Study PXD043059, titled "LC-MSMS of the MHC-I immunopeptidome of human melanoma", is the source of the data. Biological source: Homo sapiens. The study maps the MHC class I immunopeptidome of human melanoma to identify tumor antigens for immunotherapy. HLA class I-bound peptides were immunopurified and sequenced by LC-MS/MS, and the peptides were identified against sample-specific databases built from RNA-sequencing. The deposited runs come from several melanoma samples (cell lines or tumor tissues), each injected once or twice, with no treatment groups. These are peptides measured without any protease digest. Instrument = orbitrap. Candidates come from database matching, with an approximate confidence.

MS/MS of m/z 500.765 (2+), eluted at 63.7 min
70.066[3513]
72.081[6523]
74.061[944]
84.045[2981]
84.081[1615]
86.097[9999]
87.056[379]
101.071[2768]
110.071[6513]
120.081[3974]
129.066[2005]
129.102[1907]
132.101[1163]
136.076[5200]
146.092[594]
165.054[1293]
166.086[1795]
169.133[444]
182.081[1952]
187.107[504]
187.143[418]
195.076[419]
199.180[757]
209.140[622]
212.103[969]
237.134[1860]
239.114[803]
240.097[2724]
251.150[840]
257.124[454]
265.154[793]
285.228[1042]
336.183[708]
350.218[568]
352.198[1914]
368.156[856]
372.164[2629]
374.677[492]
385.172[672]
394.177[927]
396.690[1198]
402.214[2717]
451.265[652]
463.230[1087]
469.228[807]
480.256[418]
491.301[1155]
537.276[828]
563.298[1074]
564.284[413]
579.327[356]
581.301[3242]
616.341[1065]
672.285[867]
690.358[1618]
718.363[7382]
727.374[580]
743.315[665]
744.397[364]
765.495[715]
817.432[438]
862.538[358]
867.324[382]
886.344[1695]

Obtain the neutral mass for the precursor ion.
By the relation M = (m/z − 1.00728) × 2, M is 999.515 Da.

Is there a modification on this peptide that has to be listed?
No reportable modification.

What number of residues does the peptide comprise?
8 residues.

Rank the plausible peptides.
QQQTIHVF
Match confidence: 99%

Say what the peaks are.
166.086: y(1) +F
265.154: y(2) +V
402.214: y(3) +H
616.341: y(5) +TI
744.397: y(6) +Q
257.124: b(2) +QQ
727.374: y(6)-NH3
239.114: b(2)-H2O
240.097: b(2)-NH3
368.156: b(3)-NH3
581.301: b(5)-H2O
718.363: b(6)-H2O
817.432: b(7)-H2O
101.071: a(1)
209.140: int(HV-CO)
237.134: int(HV)
251.150: int(IH)
350.218: int(IHV)
352.198: int(TIH)
451.265: int(TIHV)
480.256: int(QTIH)
72.081: imm(V)
74.061: imm(T)
84.045: imm(Q-NH3)
86.097: imm(L/I)
110.071: imm(H)
120.081: imm(F)

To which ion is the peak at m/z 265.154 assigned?
m/z 265.154 represents y(2), namely the last 2 residues (VF), charge 1+.